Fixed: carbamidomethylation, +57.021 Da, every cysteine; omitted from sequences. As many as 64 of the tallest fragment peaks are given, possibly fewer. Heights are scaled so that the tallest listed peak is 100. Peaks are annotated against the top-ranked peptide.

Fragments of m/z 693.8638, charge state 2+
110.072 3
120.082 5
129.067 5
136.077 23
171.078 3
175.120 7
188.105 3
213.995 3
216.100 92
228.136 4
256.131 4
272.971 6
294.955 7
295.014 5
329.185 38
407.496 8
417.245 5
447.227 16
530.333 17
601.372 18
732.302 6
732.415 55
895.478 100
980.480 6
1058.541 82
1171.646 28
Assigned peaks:
- y1 +R, 175.120
- y3 +IE, 417.245
- y4 +L, 530.333
- y5 +A, 601.372
- y6 +M, 732.415
- y7 +Y, 895.478
- y8 +Y, 1058.541
- b2 +TN, 216.100
- b3 +L, 329.185
- a2, 188.105
- int NL, 228.136
- imm Y, 136.077
Candidate sequences:
1. TNLYYMALIER | firm, 99%
Formula: C63H99N15O18S
Theoretical neutral mass: 1385.7013 Da
Share of listed intensity explained: 81%
Cleavages seen: 8 of 10
Protein: THO complex subunit 5 (THOC5, Q13769)
Residues: 548-558
Organism: Homo sapiens
Observed mass: 1385.713 Da
Stretches of unproven order: T1-N2, I9-E10

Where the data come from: The sample comes from Homo sapiens. The data were collected using HCD fragmentation.